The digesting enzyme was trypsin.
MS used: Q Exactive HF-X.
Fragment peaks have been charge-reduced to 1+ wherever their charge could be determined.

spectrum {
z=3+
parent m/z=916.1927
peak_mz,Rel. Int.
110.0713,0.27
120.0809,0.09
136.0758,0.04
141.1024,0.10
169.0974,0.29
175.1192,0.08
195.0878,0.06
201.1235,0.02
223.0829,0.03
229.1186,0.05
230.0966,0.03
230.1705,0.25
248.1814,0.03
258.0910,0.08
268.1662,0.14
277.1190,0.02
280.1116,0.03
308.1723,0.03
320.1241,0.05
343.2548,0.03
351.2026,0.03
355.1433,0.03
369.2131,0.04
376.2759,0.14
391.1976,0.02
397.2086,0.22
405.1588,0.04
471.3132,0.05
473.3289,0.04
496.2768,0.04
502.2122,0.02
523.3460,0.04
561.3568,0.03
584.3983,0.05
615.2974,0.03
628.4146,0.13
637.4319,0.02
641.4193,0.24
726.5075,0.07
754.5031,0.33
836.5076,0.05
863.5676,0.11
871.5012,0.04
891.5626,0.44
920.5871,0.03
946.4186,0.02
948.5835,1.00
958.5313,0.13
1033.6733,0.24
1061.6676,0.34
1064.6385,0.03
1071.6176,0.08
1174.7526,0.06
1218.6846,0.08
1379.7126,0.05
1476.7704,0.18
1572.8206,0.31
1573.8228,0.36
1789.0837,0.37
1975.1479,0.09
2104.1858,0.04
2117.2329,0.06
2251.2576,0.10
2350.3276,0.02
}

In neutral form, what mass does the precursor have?
Computed: 2745.556 Da. Method: (m/z − 1.00728) × 3.

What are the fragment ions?
175.12 -> y1, 628.41 -> y5, 871.50 -> y7, 958.53 -> y8, 1071.62 -> y9, 1218.68 -> y10, 1572.82 -> y13, 343.25 -> b1, 471.31 -> b2, 584.40 -> b3, 641.42 -> b4, 754.50 -> b5, 891.56 -> b6, 948.58 -> b7, 1061.67 -> b8, 1174.75 -> b9, 726.51 -> a5, 863.57 -> a6, 920.59 -> a7, 1033.67 -> a8, 195.09 -> int. HG, 201.12 -> int. LS, 230.10 -> int. PC(cam)-CO, 258.09 -> int. PC(cam), 308.17 -> int. GIH, 355.14 -> int. PPC(cam), 405.16 -> int. PC(cam)F, 502.21 -> int. PPC(cam)F, 615.30 -> int. PPC(cam)FL, 110.07 -> Imm-H, 120.08 -> Imm-F, 230.17 -> cleaved tag, 1573.82 -> y13 13C

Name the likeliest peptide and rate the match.
(tmt)-LQLGIHGLIPPC(cam)FLSQDVQLLR
Est. probability: 99%
Other candidates: n/a